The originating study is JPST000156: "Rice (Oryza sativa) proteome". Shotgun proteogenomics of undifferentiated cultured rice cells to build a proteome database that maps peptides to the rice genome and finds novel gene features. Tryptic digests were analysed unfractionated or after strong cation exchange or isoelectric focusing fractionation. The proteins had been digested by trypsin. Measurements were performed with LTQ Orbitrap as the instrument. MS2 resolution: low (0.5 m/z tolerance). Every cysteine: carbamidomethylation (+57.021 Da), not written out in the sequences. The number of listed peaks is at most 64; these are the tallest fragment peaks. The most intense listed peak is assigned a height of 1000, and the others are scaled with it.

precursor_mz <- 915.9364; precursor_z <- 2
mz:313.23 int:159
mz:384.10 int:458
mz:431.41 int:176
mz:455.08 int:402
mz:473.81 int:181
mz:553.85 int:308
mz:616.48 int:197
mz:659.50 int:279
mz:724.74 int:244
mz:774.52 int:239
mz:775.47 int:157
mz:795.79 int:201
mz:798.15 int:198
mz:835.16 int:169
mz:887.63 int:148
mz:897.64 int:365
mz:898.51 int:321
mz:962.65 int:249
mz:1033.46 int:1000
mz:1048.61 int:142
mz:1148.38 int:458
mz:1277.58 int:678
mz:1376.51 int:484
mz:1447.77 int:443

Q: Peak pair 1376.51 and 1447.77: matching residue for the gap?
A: The residue matching the gap of 71.26 is alanine (A), residue mass 71.04.

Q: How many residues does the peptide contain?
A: 18 residues long.

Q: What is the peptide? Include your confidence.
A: [+42.0106]-AGAAAAVEDAGMDEVQKR
Confidence in the match: 99%
Also possible: none

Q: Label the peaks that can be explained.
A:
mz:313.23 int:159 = b4
mz:384.10 int:458 = b5
mz:431.41 int:176 = y3
mz:455.08 int:402 = b6
mz:473.81 int:181 = none
mz:553.85 int:308 = none
mz:616.48 int:197 = none
mz:659.50 int:279 = y5
mz:724.74 int:244 = y13²⁺
mz:774.52 int:239 = y6
mz:775.47 int:157 = none
mz:795.79 int:201 = y15²⁺
mz:798.15 int:198 = b9
mz:835.16 int:169 = none
mz:887.63 int:148 = none
mz:897.64 int:365 = none
mz:898.51 int:321 = none
mz:962.65 int:249 = y8
mz:1033.46 int:1000 = y9
mz:1048.61 int:142 = none
mz:1148.38 int:458 = y10
mz:1277.58 int:678 = y11
mz:1376.51 int:484 = y12
mz:1447.77 int:443 = y13

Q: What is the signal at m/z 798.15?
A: The peak at m/z 798.15 is the ion b9, which here means the first 9 residues (AGAAAAVED), charge 1+.